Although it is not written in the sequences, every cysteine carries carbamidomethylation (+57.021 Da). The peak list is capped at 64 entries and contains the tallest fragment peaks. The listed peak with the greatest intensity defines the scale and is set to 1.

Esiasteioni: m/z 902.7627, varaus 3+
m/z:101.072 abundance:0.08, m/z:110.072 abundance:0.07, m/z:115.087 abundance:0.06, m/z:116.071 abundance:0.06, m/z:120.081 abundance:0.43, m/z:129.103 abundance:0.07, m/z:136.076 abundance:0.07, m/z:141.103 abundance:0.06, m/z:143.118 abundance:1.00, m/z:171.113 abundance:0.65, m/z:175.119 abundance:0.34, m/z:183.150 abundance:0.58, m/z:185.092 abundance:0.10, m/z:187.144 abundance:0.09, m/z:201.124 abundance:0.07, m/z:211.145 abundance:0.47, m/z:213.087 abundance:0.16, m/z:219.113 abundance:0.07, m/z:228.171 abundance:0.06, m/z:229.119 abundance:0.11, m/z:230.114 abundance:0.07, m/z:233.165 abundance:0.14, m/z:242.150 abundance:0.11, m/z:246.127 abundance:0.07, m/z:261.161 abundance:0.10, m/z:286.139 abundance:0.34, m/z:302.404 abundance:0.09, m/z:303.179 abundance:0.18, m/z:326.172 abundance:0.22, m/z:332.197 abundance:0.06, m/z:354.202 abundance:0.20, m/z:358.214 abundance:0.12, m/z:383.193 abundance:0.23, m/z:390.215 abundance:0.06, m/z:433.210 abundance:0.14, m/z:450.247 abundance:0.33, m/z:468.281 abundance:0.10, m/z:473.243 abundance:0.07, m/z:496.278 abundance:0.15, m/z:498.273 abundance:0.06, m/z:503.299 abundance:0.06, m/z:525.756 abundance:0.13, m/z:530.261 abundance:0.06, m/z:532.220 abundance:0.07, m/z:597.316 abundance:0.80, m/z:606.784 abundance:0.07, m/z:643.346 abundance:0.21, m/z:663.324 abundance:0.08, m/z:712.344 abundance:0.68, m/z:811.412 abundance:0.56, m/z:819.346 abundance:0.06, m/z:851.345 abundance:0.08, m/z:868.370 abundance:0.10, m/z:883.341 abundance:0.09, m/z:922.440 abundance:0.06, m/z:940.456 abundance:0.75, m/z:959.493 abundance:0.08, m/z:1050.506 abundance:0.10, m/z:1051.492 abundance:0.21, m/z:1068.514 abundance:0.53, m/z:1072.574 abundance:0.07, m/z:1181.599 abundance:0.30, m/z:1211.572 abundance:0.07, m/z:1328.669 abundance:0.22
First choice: GLDPLFGM[+15.9949]CEK[+114.0429]FLQEVDFFQR (prob. 0.99)
Molecular formula: C122H180N30O36S2; Monoisotopic mass: 2705.2618 Da; Error: +1.7 ppm; Bonds covered: 15 of 20; Protein: Integrator complex subunit 4 (INTS4, Q96HW7); Location: 743-763; Species: Homo sapiens; Neutral mass: 2705.266 Da
Fragment matches: y1 (175.119); y2 (303.179); y3 (450.247); y4 (597.316); y5 (712.344); y6 (811.412); y7 (940.456); y8 (1068.514); y9 (1181.599); y10 (1328.669); b2 (171.113); b3 (286.139); b4 (383.193); b5 (496.278); b6 (643.346); y7-H2O (922.440); y8-H2O (1050.506); y8-NH3 (1051.492); y8-H2O++ (525.756); a2 (143.118); a5 (468.281); PL-CO internal (183.150); DP-CO internal (185.092); LD-CO internal (201.124); PL internal (211.145); DP internal (213.087); LD internal (229.119); LF-CO internal (233.165); LQ internal (242.150); LF internal (261.161); LDP internal (326.172); PLF internal (358.214); K[+114.0429]F internal (390.215); DPLF internal (473.243); K[+114.0429]FL internal (503.299); CEK[+114.0429] internal (532.220); Q immonium (101.072); F immonium (120.081)

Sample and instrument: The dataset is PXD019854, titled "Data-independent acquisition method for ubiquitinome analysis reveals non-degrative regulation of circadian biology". Organism(s): Homo sapiens. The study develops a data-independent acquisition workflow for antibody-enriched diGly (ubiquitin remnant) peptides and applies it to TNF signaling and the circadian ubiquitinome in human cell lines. Experimental condition: strain: U2OS; material: cells; treatment: MG132 (proteasome inhibitor); dose: 10 µM; time: 4 h; medium: DMEM with 10% fetal bovine serum; extract: diGly (K-ε-GG) antibody enrichment; fraction: pool P2. Digest: trypsin. The fragmentation method was HCD, and the measurements were made on Q Exactive.